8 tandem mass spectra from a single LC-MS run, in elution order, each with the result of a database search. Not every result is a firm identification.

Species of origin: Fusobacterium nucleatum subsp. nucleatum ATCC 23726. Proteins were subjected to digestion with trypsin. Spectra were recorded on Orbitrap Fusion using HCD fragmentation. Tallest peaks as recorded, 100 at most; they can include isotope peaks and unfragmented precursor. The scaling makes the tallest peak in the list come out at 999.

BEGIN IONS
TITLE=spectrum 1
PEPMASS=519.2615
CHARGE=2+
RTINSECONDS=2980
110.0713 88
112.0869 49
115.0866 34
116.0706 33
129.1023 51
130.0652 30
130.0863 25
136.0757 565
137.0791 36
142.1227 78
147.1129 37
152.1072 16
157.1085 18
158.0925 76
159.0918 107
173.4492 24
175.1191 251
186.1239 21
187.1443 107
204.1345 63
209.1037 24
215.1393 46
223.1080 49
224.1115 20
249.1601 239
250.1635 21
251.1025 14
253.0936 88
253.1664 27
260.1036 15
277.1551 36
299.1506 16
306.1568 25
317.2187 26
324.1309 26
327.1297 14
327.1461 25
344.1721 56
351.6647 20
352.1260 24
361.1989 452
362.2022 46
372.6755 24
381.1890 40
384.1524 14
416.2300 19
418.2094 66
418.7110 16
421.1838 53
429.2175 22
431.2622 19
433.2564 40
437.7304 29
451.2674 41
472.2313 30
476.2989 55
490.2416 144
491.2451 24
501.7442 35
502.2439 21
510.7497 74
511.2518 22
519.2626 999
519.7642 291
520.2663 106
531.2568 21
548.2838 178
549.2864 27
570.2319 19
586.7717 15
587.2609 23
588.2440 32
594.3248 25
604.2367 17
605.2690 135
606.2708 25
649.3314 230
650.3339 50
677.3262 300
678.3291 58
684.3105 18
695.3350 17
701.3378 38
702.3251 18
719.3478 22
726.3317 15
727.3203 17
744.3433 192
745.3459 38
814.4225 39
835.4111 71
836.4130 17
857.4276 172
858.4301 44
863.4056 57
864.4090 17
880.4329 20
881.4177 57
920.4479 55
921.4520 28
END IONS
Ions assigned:
175.12	y(1)
361.20	y(2)
490.24	y(3)
605.27	y(4)
381.19	y(5)^2+
437.73	y(6)^2+
277.16	b(2)
433.26	b(3)
548.28	b(4)
677.33	b(5)
863.41	b(6)
157.11	y(1)-H2O
158.09	y(1)-NH3
344.17	y(2)-NH3
472.23	y(3)-H2O
587.26	y(4)-H2O
588.24	y(4)-NH3
744.34	y(5)-NH3
372.68	y(5)-NH3^2+
857.43	y(6)-NH3
429.22	y(6)-NH3^2+
416.23	b(3)-NH3
531.26	b(4)-NH3
249.16	a(2)
649.33	a(5)
835.41	a(6)
510.75	precursor-NH3^2+
519.26	precursor^2+
112.09	immonium R-NH3
136.08	immonium Y
159.09	immonium W
137.08	immonium Y isotope
250.16	a(2) isotope
362.20	y(2) isotope
491.25	y(3) isotope
511.25	precursor-NH3^2+ isotope
519.76	precursor^2+ isotope
520.27	precursor^2+ 2nd isotope
549.29	b(4) isotope
606.27	y(4) isotope
650.33	a(5) isotope
678.33	b(5) isotope
745.35	y(5)-NH3 isotope
836.41	a(6) isotope
858.43	y(6)-NH3 isotope
864.41	b(6) isotope
Proposed sequence: YLRDEWR
ID confidence: firm, 99%
Lower-ranked matches: none
Cleavages seen: 6 of 6

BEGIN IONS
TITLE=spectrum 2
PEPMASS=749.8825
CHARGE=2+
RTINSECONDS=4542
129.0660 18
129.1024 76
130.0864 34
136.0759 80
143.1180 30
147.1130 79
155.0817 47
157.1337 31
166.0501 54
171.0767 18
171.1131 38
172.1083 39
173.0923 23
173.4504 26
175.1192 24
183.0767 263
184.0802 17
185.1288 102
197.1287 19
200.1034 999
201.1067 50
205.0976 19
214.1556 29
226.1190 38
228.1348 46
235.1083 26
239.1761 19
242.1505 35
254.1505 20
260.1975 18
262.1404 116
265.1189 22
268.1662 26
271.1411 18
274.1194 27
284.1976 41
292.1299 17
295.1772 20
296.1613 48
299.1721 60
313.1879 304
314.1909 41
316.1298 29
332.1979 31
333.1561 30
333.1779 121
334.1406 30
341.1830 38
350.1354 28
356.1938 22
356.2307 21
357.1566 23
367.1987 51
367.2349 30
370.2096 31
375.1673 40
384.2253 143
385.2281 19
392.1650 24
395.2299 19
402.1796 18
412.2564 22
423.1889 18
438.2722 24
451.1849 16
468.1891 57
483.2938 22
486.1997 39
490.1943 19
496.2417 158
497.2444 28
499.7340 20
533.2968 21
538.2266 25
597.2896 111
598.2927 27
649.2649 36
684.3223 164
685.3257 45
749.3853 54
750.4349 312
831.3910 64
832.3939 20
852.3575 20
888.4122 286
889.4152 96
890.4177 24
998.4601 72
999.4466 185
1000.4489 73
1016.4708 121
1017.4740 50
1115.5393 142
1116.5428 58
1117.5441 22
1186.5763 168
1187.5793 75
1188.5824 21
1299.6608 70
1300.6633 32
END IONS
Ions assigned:
147.11	y(1)
262.14	y(2)
333.18	y(3)
496.24	y(4)
597.29	y(5)
684.32	y(6)
831.39	y(7)
888.41	y(8)
1016.47	y(9)
1115.54	y(10)
1186.58	y(11)
1299.66	y(12)
200.10	b(2)
313.19	b(3)
384.23	b(4)
483.29	b(5)
129.10	y(1)-H2O
130.09	y(1)-NH3
998.46	y(9)-H2O
999.45	y(9)-NH3
499.73	y(9)-H2O^2+
183.08	b(2)-NH3
295.18	b(3)-H2O
296.16	b(3)-NH3
367.20	b(4)-NH3
172.11	a(2)
356.23	a(4)
143.12	internal-AV-CO
157.13	internal-IA-CO
171.11	internal-AV
185.13	internal-IA
205.10	internal-GF
214.16	internal-QI-CO
228.13	internal-VQ
235.11	internal-FS
242.15	internal-QI
265.12	internal-TY
274.12	internal-GFS-H2O
284.20	internal-IAV
292.13	internal-GFS
299.17	internal-AVQ
333.16	internal-QGF
350.14	internal-YAD
356.19	internal-AVQG
412.26	internal-QIAV
423.19	internal-STYA
451.18	internal-TYAD
136.08	immonium Y
184.08	b(2)-NH3 isotope
201.11	b(2) isotope
314.19	b(3) isotope
385.23	b(4) isotope
497.24	y(4) isotope
598.29	y(5) isotope
685.33	y(6) isotope
832.39	y(7) isotope
889.42	y(8) isotope
890.42	y(8) 2nd isotope
1000.45	y(9)-NH3 isotope
1017.47	y(9) isotope
1116.54	y(10) isotope
1117.54	y(10) 2nd isotope
1187.58	y(11) isotope
1188.58	y(11) 2nd isotope
1300.66	y(12) isotope
Proposed sequence: AQIAVQGFSTYADK
ID confidence: firm, 99%
Lower-ranked matches: none
Cleavages seen: 12 of 13 | Species: Fusobacterium nucleatum

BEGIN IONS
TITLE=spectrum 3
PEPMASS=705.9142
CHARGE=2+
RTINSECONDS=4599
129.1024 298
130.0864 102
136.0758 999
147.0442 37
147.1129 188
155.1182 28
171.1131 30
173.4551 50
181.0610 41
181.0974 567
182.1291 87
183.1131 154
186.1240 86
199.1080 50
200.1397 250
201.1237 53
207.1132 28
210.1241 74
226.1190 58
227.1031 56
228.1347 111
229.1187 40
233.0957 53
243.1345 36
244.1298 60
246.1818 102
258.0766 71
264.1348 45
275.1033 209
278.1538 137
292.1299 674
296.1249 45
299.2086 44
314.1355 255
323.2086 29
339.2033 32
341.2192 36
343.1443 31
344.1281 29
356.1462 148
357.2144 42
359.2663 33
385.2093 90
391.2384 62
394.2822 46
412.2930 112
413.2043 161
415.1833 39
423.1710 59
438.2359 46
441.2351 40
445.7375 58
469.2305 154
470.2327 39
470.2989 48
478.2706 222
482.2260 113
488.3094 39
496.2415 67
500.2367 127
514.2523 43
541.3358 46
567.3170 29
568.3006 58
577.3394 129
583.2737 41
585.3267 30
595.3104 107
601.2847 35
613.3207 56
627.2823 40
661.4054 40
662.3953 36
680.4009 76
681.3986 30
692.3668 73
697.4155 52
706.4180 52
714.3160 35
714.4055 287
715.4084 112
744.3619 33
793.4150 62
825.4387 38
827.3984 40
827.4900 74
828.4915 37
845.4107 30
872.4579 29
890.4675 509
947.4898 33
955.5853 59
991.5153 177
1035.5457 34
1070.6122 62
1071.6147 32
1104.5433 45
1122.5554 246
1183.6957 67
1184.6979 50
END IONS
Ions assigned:
147.11	y(1)
246.18	y(2)
359.27	y(3)
488.31	y(4)
714.41	y(6)
827.49	y(7)
955.59	y(8)
1070.61	y(9)
1183.70	y(10)
228.13	b(2)
341.22	b(3)
129.10	y(1)-H2O
130.09	y(1)-NH3
470.30	y(4)-H2O
210.12	b(2)-H2O
323.21	b(3)-H2O
438.24	b(4)-H2O
567.32	b(5)-NH3
680.40	b(6)-NH3
1035.55	b(9)-NH3
200.14	a(2)
681.40	b(6)-NH3 isotope
715.41	y(6) isotope
828.49	y(7) isotope
1071.61	y(9) isotope
1184.70	y(10) isotope
Proposed sequence: QVLDKLPEEIVK
ID confidence: firm, 99%
Lower-ranked matches: none
Cleavages seen: 9 of 11 | Species: Fusobacterium nucleatum

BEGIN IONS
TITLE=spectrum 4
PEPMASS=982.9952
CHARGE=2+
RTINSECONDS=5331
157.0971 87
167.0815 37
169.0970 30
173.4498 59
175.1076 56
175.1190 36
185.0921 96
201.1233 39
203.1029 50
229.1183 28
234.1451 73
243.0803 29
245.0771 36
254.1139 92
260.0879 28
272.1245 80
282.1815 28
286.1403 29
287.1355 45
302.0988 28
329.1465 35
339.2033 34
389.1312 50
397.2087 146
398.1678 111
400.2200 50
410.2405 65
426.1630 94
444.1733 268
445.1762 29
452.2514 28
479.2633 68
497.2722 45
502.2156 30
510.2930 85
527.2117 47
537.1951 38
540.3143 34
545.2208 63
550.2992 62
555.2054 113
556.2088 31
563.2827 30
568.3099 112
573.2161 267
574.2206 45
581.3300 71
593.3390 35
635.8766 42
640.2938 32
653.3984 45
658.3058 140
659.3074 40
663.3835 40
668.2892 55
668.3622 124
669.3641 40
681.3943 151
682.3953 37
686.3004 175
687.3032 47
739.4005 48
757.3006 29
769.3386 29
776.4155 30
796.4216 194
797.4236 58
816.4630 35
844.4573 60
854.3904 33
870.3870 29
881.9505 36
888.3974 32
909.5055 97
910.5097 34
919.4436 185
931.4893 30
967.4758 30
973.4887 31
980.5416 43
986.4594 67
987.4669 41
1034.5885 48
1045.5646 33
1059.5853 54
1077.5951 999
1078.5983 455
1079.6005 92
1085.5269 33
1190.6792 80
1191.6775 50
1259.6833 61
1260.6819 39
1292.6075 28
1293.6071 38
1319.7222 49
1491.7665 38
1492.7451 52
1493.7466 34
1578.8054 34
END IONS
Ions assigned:
234.15	y(2)
397.21	y(3)
510.29	y(4)
581.33	y(5)
668.36	y(6)
739.40	y(7)
796.42	y(8)
909.51	y(9)
980.54	y(10)
1077.60	y(11)
1190.68	y(12)
1319.72	y(13)
1491.77	y(15)
1578.81	y(16)
881.95	y(18)^2+
203.10	b(2)
888.40	b(9)
1059.59	y(11)-H2O
185.09	b(2)-H2O
757.30	b(8)-H2O
870.39	b(9)-H2O
175.11	a(2)
254.11	internal-PSS-H2O
260.09	internal-SGD
272.12	internal-PSS
282.18	internal-IPA
286.14	internal-TPS
287.14	internal-GASA
302.10	internal-GDE
329.15	internal-PSSG
339.20	internal-PALG
389.13	internal-SGDE
410.24	internal-PALGA
444.17	internal-PSSGD
497.27	internal-PALGAS
573.22	internal-PSSGDE
445.18	internal-PSSGD isotope
574.22	internal-PSSGDE isotope
669.36	y(6) isotope
797.42	y(8) isotope
910.51	y(9) isotope
1078.60	y(11) isotope
1079.60	y(11) 2nd isotope
1191.68	y(12) isotope
Proposed sequence: TTPSSGDEIPALGASALYSK
ID confidence: firm, 99%
Lower-ranked matches: none
Cleavages seen: 15 of 19 | Species: Fusobacterium nucleatum

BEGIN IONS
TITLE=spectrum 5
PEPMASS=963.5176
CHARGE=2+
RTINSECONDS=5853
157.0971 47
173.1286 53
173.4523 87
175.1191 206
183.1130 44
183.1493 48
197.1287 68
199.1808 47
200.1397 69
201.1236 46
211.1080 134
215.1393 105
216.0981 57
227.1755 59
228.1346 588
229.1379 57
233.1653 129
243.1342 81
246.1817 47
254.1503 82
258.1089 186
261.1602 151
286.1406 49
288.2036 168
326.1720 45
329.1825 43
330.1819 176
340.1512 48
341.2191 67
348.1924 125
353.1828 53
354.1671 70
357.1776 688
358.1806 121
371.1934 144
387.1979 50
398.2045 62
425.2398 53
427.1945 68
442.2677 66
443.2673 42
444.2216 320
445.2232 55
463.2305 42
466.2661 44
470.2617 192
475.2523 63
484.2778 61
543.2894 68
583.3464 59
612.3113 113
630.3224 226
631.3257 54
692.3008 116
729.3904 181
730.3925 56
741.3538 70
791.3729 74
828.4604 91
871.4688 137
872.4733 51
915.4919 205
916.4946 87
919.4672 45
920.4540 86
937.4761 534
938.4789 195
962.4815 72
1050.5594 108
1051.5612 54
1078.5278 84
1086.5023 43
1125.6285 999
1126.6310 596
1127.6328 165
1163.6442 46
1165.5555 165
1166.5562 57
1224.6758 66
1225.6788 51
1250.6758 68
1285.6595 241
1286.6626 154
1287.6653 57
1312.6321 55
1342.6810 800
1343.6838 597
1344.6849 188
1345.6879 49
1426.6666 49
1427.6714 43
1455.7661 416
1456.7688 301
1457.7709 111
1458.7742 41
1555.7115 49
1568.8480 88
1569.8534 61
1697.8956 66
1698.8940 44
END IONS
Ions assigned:
246.18	y(2)
475.25	y(4)
612.31	y(5)
741.35	y(6)
937.48	y(8)
1050.56	y(9)
1163.64	y(10)
1250.68	y(11)
261.16	b(2)
348.19	b(3)
919.47	y(8)-H2O
920.45	y(8)-NH3
330.18	b(3)-H2O
233.17	a(2)
938.48	y(8) isotope
1051.56	y(9) isotope
Proposed sequence: IFSINTSLIPVEHNDVK
ID confidence: firm, 99%
Lower-ranked matches: none
Cleavages seen: 10 of 16 | Species: Fusobacterium nucleatum
Probably mixed in: VQEILGC[+57.0215]PISVVSVGPDR [z=2] - y(1) 175.12, b(2) 228.13, b(3) 357.18, y(3) 387.20, y(4) 444.22, b(4) 470.26, y(5) 543.29, b(5) 583.35, y(6) 630.32, y(7) 729.39, y(8) 828.46, y(9) 915.49, y(11) 1125.63, y(12) 1285.66, y(13) 1342.68, y(14) 1455.77, y(15) 1568.85, y(16) 1697.90

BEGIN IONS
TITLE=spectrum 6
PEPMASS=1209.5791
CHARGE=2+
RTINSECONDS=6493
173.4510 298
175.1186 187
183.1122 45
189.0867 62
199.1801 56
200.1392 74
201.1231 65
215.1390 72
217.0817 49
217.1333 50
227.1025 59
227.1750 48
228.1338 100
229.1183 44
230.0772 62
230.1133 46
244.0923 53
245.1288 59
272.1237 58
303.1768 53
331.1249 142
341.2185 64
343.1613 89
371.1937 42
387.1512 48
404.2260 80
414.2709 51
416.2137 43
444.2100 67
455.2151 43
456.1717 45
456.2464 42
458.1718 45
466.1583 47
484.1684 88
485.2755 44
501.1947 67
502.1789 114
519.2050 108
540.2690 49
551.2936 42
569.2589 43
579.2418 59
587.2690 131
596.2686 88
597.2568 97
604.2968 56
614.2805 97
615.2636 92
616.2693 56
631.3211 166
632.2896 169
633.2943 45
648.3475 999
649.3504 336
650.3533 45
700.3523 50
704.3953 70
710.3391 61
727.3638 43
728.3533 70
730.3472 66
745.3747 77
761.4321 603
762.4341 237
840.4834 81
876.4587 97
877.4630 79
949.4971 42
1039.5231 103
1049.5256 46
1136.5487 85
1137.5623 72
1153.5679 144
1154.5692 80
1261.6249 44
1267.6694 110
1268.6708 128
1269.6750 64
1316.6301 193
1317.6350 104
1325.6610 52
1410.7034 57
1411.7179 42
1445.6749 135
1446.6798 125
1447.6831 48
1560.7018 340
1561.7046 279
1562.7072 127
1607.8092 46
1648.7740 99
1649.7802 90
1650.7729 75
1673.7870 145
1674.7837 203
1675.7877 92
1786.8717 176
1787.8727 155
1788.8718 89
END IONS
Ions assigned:
175.12	y(1)
303.18	y(2)
404.23	y(3)
551.29	y(4)
648.35	y(5)
761.43	y(6)
876.46	y(7)
1039.52	y(8)
1153.57	y(9)
1316.63	y(10)
1445.67	y(11)
1560.70	y(12)
1673.79	y(13)
1786.87	y(14)
189.09	b(2)
519.21	b(5)
632.29	b(6)
745.37	b(7)
631.32	y(5)-NH3
1136.55	y(9)-NH3
272.12	b(3)-H2O
387.15	b(4)-H2O
501.19	b(5)-H2O
502.18	b(5)-NH3
614.28	b(6)-H2O
615.26	b(6)-NH3
727.36	b(7)-H2O
728.35	b(7)-NH3
604.30	a(6)
199.18	internal-IL-CO
200.14	internal-NI-CO
201.12	internal-ID-CO
217.08	internal-TD
217.13	internal-PF-CO
227.18	internal-IL
228.13	internal-NI
229.12	internal-ID
230.08	internal-DN
230.11	internal-TQ
245.13	internal-PF
331.12	internal-TDN
341.22	internal-NIL
343.16	internal-DNI
444.21	internal-TDNI
456.25	internal-DNIL
616.27	b(6)-NH3 isotope
633.29	b(6) isotope
649.35	y(5) isotope
650.35	y(5) 2nd isotope
762.43	y(6) isotope
877.46	y(7) isotope
1154.57	y(9) isotope
1317.64	y(10) isotope
1446.68	y(11) isotope
1447.68	y(11) 2nd isotope
1561.70	y(12) isotope
1562.71	y(12) 2nd isotope
1674.78	y(13) isotope
1675.79	y(13) 2nd isotope
1787.87	y(14) isotope
1788.87	y(14) 2nd isotope
Proposed sequence: STTDNILIDEYNYDIPFTQR
ID confidence: good, 95%
Lower-ranked matches: none
Cleavages seen: 16 of 19 | Species: Fusobacterium nucleatum

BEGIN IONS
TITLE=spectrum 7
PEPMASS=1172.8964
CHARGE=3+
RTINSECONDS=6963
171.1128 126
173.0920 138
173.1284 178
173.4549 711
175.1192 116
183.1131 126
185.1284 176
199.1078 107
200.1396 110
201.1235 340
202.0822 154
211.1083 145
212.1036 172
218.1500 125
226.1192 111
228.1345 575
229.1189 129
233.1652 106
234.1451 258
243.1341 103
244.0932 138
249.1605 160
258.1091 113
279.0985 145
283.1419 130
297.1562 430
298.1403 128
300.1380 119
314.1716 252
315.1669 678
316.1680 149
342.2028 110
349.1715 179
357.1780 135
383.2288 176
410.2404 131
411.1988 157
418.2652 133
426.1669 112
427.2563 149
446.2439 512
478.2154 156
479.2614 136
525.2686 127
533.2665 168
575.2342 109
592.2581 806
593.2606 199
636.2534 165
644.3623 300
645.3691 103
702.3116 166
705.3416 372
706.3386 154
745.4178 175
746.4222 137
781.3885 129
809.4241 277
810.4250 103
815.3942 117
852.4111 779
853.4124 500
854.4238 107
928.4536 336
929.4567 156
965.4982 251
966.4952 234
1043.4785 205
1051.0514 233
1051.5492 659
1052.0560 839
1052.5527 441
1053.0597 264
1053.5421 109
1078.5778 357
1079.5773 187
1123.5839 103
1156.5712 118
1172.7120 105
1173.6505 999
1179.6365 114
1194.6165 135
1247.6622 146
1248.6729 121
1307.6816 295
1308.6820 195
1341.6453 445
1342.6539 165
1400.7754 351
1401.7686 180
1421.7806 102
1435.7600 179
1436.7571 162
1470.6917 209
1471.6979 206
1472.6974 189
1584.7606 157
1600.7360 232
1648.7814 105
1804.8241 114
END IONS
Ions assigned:
175.12	y(1)
533.27	y(5)
781.39	y(7)
928.45	y(8)
1043.48	y(9)
1156.57	y(10)
1341.65	y(13)
1470.69	y(14)
249.16	a(2)
929.46	y(8) isotope
1342.65	y(13) isotope
1471.70	y(14) isotope
1472.70	y(14) 2nd isotope
Proposed sequence: LYPNAQLGKDDLAMM[+15.9949]QQLEGGALDFTFAETGR
ID confidence: tentative, 45%
Lower-ranked matches: LYPNAQLGKDDLAM[+15.9949]MQQLEGGALDFTFAETGR (tentative, 45%)
The doubt is over which residue is modified.
Species: Fusobacterium nucleatum

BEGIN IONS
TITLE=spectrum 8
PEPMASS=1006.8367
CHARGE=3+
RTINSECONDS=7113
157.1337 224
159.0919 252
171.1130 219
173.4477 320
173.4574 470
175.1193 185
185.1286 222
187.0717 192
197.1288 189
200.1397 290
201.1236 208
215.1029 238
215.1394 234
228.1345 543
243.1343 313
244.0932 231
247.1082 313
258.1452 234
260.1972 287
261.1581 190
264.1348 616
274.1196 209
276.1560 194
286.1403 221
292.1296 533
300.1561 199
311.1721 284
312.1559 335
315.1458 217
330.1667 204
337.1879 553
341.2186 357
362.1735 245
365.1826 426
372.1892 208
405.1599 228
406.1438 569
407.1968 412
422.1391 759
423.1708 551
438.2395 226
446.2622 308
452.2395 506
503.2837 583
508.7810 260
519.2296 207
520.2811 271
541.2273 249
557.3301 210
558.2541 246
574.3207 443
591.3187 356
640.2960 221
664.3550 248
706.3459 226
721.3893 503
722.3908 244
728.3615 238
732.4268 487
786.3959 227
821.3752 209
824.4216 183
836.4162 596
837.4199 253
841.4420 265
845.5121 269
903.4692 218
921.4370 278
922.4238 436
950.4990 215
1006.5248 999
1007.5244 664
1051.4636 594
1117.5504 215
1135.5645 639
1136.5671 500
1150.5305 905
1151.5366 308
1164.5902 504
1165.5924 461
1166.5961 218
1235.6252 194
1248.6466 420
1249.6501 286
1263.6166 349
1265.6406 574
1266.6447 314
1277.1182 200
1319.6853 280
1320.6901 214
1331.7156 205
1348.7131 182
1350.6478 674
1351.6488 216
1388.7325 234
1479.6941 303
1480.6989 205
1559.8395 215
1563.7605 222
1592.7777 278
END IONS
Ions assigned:
260.20	y(2)
446.26	y(4)
503.28	y(5)
574.32	y(6)
721.39	y(7)
836.42	y(8)
1135.56	y(11)
1248.65	y(12)
1319.69	y(13)
187.07	b(2)
558.25	b(6)
728.36	b(8)
841.44	b(9)
1117.55	y(11)-H2O
541.23	b(6)-NH3
640.30	b(7)-NH3
824.42	b(9)-NH3
244.09	internal-GGE
258.15	internal-GSL
286.14	internal-GLD
300.16	internal-LEG
341.22	internal-AIVG
372.19	internal-TGNV
722.39	y(7) isotope
837.42	y(8) isotope
1136.57	y(11) isotope
1249.65	y(12) isotope
1320.69	y(13) isotope
Proposed sequence: GETGNVVAIVGDGSLSGGEALEGLDFAGGELK
ID confidence: good, 90%
Lower-ranked matches: none
Cleavages seen: 13 of 31 | Species: Fusobacterium nucleatum